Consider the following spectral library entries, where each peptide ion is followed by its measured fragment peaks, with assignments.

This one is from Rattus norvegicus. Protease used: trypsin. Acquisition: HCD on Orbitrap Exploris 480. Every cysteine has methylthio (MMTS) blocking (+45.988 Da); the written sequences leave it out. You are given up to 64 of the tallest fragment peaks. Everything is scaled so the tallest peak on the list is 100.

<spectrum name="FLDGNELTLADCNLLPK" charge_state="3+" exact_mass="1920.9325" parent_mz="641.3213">
<mz>110.072 120.081 122.010 129.102 136.076 147.113 157.134 159.092 161.092 182.081 185.129 187.144 189.086 197.129 199.181 201.123 209.092 213.161 215.140 226.156 228.135 229.119 233.130 233.165 240.135 244.165 249.159 261.091 261.159 263.139 279.135 284.125 357.250 416.141 432.199 436.715 447.239 492.161 560.224 563.199 631.266 659.251 673.338 676.288 725.341 733.376 746.216 761.413 828.523 836.365 848.399 855.406 866.488 872.403 873.438 878.422 890.429 919.438 921.475 945.542 1029.544 1032.521 1133.560 1134.580</mz>
<intensity>8 100 5 12 36 15 7 7 16 15 7 12 9 5 8 12 5 5 9 6 8 7 8 25 7 42 13 7 10 20 9 6 5 5 6 8 6 7 5 8 5 9 6 22 6 9 6 7 9 8 25 7 6 12 8 9 8 30 7 6 6 13 11 5</intensity>
<ann>"" "imm F" "" "y1-H2O" "" "y1" "int LA-CO" "" "" "" "int LA" "int LT-CO" "" "int LT-H2O" "" "int LD-CO" "" "" "int LT" "y2-H2O" "int NL" "int LD" "" "a2" "" "y2" "" "" "b2" "" "" "" "y3" "int DGNE" "" "" "" "int DCNL" "" "" "" "" "" "b6" "" "y6" "" "" "" "" "y7" "" "" "" "" "" "b8" "y8" "" "" "" "y9" "y10" ""</ann>
</spectrum>
Certainty: 99%

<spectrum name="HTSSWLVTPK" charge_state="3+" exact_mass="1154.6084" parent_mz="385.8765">
<mz>110.071 120.081 122.009 129.102 130.065 130.086 136.076 143.118 147.113 159.092 160.076 170.060 171.113 173.128 175.119 183.149 185.165 187.087 190.086 195.087 197.595 198.127 199.108 199.180 201.123 213.086 213.159 226.155 239.114 244.166 277.129 282.119 285.073 286.135 288.203 300.132 301.187 308.135 326.144 345.213 355.198 357.250 369.177 377.157 395.167 413.175 425.261 426.271 444.281 465.753 512.295 537.262 544.320 553.248 557.366 563.236 571.263 581.246 583.341 599.257 694.331 712.342 714.374 760.394</mz>
<intensity>39 12 4 17 26 9 13 6 21 53 3 5 5 4 15 4 8 11 4 3 3 4 3 6 5 3 5 13 21 100 7 4 10 18 4 5 9 3 5 28 3 4 5 7 17 19 3 20 28 4 5 3 4 6 23 4 15 21 9 20 4 7 3 6</intensity>
<ann>"imm H" "" "" "y1-H2O" "" "y1-NH3" "" "" "y1" "imm W" "" "" "int TP-CO" "int VT-CO" "" "" "int LV-CO" "" "" "" "" "" "int TP" "" "int VT" "" "int LV" "y2-H2O" "b2" "y2" "" "" "" "" "" "b5++" "" "b3-H2O" "b3" "y3" "" "" "" "" "b4-H2O" "b4" "" "y4-H2O" "y4" "" "" "" "" "" "y5" "" "a5" "b5-H2O" "" "b5" "b6-H2O" "b6" "" ""</ann>
</spectrum>
Certainty: 99%